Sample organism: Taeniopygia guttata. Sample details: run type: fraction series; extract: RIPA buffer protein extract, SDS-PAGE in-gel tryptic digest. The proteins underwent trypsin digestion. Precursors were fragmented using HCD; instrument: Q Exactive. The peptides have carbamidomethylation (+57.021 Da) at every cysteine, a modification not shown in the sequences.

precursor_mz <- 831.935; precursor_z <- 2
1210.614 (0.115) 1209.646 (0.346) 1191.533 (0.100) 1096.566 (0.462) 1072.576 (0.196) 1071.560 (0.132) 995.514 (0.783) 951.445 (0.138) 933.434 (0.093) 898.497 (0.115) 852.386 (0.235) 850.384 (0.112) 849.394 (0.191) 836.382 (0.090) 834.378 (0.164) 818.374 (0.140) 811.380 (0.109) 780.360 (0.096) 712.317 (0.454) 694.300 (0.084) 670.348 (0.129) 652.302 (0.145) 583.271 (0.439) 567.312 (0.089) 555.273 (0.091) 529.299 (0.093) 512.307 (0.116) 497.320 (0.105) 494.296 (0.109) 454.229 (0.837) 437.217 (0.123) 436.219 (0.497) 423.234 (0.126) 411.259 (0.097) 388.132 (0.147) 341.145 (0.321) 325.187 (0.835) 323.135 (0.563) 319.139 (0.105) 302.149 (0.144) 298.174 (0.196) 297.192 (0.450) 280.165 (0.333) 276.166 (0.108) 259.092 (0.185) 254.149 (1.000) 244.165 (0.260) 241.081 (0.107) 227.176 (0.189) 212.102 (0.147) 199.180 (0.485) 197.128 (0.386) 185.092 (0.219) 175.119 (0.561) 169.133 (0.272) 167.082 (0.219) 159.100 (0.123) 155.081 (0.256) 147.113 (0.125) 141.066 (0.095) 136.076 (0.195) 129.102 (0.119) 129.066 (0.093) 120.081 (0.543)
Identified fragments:
- y1 +K, 147.113
- y6, 670.348
- y9 +PEV, 995.514
- y10 +T, 1096.566
- y11 +L, 1209.646
- b3 +(+42.01)-NPS, 341.145
- b4 +L, 454.229
- b5 +L, 567.312
- y1-H2O, 129.102
- b3-H2O, 323.135
- b4-H2O, 436.219
- a1, 129.066
- int(PSL-H2O), 280.165
- int(PSL), 298.174
- int(PSLL), 411.259
- int(EVHA), 437.217
- int(PSLLT), 512.307
Possible identities:
- (+42.01)-NPSLLTPEVHASLDK: outside chance
Measured neutral mass: 1661.855 Da